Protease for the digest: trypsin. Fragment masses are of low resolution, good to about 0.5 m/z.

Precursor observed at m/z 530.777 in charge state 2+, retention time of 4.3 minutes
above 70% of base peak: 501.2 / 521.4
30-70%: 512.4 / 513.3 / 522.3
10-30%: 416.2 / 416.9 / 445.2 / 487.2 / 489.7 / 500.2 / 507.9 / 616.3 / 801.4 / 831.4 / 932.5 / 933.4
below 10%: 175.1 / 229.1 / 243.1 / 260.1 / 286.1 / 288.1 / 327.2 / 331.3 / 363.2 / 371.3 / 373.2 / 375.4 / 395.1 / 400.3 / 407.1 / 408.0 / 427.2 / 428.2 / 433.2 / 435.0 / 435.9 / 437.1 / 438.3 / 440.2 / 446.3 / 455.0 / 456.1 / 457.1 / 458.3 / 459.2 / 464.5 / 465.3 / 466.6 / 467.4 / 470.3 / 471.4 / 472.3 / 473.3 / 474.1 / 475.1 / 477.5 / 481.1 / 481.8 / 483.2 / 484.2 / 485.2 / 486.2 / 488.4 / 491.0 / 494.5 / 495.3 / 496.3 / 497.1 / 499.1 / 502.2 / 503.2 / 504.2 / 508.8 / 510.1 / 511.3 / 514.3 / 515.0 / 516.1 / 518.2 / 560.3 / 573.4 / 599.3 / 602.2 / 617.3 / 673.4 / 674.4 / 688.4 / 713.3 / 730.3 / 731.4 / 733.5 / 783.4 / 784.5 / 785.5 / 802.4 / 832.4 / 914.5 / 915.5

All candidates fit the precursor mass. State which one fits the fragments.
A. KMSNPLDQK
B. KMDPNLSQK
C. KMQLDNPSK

Option C. In terms of matched b and y ions, the counts are 6 for A, 8 for B and 12 for C.

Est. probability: 99%
Peak annotations:
* 243.1 = b2-NH3
* 260.1 = b2
* 331.3 = y3
* 427.2 = y4-H2O
* 445.2 = y4
* 446.3 = y4 isotope
* 484.2 = b4-NH3
* 501.2 = b4
* 502.2 = b4 isotope
* 521.4 = parent-H2O++
* 560.3 = y5
* 599.3 = b5-NH3
* 616.3 = b5
* 617.3 = b5 isotope
* 673.4 = y6
* 674.4 = y6 isotope
* 713.3 = b6-NH3
* 730.3 = b6
* 731.4 = b6 isotope
* 783.4 = y7-H2O
* 801.4 = y7
* 802.4 = y7 isotope
* 932.5 = y8
* 933.4 = y8 isotope